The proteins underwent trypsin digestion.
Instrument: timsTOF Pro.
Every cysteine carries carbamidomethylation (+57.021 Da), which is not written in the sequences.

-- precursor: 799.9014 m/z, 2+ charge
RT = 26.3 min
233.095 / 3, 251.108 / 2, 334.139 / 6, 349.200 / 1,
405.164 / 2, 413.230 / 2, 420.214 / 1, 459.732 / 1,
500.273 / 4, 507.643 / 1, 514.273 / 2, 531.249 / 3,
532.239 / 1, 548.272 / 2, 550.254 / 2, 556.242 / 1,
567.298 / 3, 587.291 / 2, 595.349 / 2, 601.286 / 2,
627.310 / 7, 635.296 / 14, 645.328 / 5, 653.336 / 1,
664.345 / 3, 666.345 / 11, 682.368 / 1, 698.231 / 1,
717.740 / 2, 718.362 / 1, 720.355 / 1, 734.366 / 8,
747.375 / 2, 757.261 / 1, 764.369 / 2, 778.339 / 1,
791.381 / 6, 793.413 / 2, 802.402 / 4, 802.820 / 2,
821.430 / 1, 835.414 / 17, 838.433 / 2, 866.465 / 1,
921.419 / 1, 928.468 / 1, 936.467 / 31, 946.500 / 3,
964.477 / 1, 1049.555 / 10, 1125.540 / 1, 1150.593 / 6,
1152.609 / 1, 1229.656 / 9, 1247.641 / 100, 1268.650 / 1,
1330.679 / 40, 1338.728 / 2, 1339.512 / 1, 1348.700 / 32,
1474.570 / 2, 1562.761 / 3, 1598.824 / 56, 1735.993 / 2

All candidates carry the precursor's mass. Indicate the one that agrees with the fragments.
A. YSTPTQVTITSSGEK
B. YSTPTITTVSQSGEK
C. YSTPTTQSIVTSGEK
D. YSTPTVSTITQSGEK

Answer: B
How many b and y ions does each candidate match? 7 for A, 13 for B, 7 for C and 8 for D.

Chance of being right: 99%
Assignments: 233.095 = b2-H2O; 334.139 = b3-H2O; 420.214 = y4; 459.732 = y9-H2O^2; 531.249 = y5-NH3; 532.239 = b5-H2O; 548.272 = y5; 550.254 = b5; 567.298 = y11-NH3^2; 635.296 = y6; 645.328 = b6-H2O; 666.345 = y13-NH3^2; 718.362 = y14^2; 734.366 = y7; 764.369 = b7; 791.381 = parent-NH3^2; 835.414 = y8; 936.467 = y9; 946.500 = b9-H2O; 1049.555 = y10; 1150.593 = y11; 1229.656 = y12-H2O; 1247.641 = y12; 1330.679 = y13-H2O; 1348.700 = y13